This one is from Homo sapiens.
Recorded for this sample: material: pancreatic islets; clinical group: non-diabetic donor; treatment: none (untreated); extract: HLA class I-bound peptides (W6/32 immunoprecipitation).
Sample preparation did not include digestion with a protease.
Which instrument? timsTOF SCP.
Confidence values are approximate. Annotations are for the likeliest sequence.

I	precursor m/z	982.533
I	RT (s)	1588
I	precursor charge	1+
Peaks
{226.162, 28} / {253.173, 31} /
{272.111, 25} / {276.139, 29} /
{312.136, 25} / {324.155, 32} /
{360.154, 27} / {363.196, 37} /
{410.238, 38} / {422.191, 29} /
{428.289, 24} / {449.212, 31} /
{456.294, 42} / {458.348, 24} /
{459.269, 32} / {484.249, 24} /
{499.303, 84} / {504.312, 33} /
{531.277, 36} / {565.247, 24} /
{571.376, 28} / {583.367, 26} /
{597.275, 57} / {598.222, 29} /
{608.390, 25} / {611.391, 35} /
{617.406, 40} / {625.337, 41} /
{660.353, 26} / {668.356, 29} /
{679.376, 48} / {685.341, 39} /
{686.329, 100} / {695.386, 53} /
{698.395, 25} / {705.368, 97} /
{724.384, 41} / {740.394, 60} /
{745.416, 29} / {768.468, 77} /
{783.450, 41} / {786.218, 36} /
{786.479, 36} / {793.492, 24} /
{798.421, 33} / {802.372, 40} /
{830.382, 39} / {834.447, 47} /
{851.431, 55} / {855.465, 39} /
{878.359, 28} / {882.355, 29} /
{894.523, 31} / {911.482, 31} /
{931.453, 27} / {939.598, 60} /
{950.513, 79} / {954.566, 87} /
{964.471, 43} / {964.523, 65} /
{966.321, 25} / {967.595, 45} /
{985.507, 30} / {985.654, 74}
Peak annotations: 484.249 y4, 685.341 y6, 798.421 y7, 911.482 y8, 499.303 b5, 851.431 b8, 705.368 b7-H2O, 964.523 precursor-H2O
First choice: ALISNSHQL
Posterior probability: 99%
Modified residues: none
Monoisotopic mass: 981.5243 Da
Backbone bonds with an ion: 5 of 8
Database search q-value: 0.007
Order not fixed by the main ion series: S4-N5, S6-Q8